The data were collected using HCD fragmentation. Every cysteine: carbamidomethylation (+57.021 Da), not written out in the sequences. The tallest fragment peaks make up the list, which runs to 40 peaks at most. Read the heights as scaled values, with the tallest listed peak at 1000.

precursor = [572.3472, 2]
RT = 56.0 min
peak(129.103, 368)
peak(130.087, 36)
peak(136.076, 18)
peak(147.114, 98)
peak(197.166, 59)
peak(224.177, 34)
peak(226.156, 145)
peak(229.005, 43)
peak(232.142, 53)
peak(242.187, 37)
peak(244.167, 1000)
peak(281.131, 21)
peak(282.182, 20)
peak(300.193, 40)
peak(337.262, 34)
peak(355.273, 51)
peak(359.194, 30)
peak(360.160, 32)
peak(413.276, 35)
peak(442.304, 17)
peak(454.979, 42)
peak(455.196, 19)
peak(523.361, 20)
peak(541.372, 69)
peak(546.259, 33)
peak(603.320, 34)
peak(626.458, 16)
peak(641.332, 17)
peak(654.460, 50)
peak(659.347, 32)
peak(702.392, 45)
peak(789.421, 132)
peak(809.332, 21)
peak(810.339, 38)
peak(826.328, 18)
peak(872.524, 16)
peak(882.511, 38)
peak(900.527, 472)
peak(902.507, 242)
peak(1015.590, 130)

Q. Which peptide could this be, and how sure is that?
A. KLLSVLMDPK
Estimated confidence: almost certain

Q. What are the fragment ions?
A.
y1: 147.114
y2: 244.167
y3: 359.194
y5: 603.320
y6: 702.392
y7: 789.421
y8: 902.507
y9: 1015.590
b2: 242.187
b3: 355.273
b4: 442.304
b5: 541.372
b6: 654.460
b8: 900.527
y1-18: 129.103
y1-17: 130.087
y2-18: 226.156
b2-18: 224.177
b3-18: 337.262
b5-18: 523.361
b8-18: 882.511
int. LSV-18: 282.182
int. LSV: 300.193
int. LMD: 360.160
int. LLSV: 413.276

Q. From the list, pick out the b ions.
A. b2, b3, b4, b5, b6 and b8.

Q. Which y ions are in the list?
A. y1, y2, y3, y5, y6, y7, y8 and y9.

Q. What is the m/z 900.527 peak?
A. Ion: b8. m/z: 900.527. Corresponds to the first 8 residues (KLLSVLMD), charge 1+.

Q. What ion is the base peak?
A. m/z 244.167 corresponds to y2, i.e. the last 2 residues (PK), charge 1+.